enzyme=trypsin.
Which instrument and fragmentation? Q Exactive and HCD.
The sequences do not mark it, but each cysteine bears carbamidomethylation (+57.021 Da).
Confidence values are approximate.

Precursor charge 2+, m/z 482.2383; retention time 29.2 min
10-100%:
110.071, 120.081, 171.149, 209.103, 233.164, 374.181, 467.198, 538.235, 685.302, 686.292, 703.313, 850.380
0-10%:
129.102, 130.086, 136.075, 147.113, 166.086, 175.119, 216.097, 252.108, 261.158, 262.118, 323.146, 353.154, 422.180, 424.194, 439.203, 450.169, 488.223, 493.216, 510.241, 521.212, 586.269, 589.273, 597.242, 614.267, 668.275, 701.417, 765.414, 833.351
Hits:
1. IFNTNHAF	confident
Chemical formula: C45H62N12O12
Bonds covered: 6 of 7
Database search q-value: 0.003
Specificity: one end was not made by the enzyme
Matched peaks: imm(H) (110.071) | imm(F) (120.081) | y1 (166.086) | internal HA (209.103) | internal NT (216.097) | a2 (233.164) | internal NH (252.108) | b2 (261.158) | internal FN (262.118) | internal NHA (323.146) | internal TNH (353.154) | y3 (374.181) | internal TNHA (424.194) | internal NTNH (467.198) | y4 (488.223) | y5 (589.273) | y6-H2O (685.302) | y6-NH3 (686.292) | y6 (703.313) | y7-NH3 (833.351) | y7 (850.380)